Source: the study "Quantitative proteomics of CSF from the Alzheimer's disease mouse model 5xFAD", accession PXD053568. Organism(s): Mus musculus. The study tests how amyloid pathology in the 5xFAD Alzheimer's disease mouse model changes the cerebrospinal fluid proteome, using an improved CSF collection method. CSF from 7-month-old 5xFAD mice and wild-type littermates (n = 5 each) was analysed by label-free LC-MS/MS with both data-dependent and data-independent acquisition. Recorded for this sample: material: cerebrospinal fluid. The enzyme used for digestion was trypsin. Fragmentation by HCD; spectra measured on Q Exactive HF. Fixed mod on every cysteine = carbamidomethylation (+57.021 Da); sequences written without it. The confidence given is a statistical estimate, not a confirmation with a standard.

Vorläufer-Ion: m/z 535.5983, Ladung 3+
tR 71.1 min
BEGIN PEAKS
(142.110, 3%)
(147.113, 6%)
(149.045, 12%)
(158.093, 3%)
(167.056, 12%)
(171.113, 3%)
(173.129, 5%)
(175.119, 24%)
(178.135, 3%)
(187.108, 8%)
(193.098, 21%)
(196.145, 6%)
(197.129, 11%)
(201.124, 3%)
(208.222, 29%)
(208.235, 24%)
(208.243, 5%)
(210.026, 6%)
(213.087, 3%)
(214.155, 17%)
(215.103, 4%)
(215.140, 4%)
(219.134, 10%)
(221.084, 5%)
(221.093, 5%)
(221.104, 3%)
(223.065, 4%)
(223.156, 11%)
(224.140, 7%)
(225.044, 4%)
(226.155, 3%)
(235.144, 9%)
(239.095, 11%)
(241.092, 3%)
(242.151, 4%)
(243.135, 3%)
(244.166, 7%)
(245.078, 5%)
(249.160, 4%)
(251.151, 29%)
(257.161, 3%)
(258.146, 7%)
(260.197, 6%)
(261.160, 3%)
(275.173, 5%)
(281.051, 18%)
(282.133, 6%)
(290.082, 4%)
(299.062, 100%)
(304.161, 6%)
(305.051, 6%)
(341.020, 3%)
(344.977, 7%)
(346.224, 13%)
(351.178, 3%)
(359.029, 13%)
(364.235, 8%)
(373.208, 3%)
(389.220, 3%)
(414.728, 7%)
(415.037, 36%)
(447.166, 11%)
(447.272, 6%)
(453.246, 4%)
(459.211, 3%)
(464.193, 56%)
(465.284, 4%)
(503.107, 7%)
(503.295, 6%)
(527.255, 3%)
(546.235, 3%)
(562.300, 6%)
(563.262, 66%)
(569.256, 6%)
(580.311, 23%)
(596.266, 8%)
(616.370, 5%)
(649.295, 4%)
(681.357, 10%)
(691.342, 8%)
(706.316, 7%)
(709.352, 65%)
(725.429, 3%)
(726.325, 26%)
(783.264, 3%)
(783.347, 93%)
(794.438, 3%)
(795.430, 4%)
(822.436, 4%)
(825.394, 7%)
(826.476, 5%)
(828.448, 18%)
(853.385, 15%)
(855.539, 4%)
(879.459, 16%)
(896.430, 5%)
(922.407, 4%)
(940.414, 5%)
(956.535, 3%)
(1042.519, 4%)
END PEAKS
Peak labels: y1 (175.119), y2 (304.161), y3 (464.193), y4 (563.262), y4²⁺ (282.133), y5 (726.325), y6 (783.347), y7 (896.430), b2 (251.151), b3 (364.235), b4 (465.284), b5 (580.311), b6 (709.352), b7 (822.436), b8 (879.459), b9 (1042.519), y1-NH3 (158.093), y3-NH3 (447.166), y4-NH3 (546.235), b3-H2O (346.224), b4-H2O (447.272), b4-H2O²⁺ (224.140), b5-H2O (562.300), b6-H2O (691.342), a2 (223.156), a6 (681.357), a7 (794.438), int(LG) (171.113), int(GY-CO) (193.098), int(LT-H2O) (197.129), int(LT) (215.140), int(GY) (221.093), int(EL) (243.135), int(DE) (245.078), int(CE) (290.082), int(LTDE) (459.211)
Peptide call: HLLTDELGYVCER (very high, 99%)
Mods: only the fixed ones
Elemental formula: C69H109N19O23S
Calculated mass: 1603.7664 Da
Explained intensity: 51%
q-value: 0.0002
Order taken from the database: H1-L2